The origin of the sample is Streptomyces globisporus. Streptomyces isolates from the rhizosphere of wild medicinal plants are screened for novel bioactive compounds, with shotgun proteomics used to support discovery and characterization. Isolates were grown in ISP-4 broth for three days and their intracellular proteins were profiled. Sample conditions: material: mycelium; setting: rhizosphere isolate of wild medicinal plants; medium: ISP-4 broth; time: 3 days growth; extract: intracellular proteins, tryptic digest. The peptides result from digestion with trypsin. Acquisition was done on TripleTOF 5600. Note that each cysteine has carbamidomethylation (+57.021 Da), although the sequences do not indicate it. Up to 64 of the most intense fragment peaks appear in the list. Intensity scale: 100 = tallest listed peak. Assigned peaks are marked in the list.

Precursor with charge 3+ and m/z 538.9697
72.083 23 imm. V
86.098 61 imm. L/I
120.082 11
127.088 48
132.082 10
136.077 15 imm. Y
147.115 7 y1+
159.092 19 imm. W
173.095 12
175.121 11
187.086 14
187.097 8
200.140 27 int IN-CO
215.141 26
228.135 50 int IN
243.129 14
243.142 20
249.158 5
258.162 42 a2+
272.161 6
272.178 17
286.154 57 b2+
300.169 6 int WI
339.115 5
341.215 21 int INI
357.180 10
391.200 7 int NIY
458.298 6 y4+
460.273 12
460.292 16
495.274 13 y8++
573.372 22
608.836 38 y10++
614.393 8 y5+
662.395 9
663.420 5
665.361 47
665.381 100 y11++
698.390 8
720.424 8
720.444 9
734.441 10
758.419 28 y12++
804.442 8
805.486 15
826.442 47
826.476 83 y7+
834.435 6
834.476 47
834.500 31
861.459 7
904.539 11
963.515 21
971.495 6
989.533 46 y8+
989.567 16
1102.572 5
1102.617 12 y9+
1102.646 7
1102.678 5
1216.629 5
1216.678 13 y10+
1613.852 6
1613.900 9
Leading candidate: VWINIYPDRPLTK
Certainty: 99%
Mods: none
Molecular formula: C77H119N19O19
Share of listed intensity explained: 52%
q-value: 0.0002
Protein's organism: Streptomyces globisporus
Neutral mass: 1613.887 Da
Order not shown by the fragments: P7-D8, P10-T12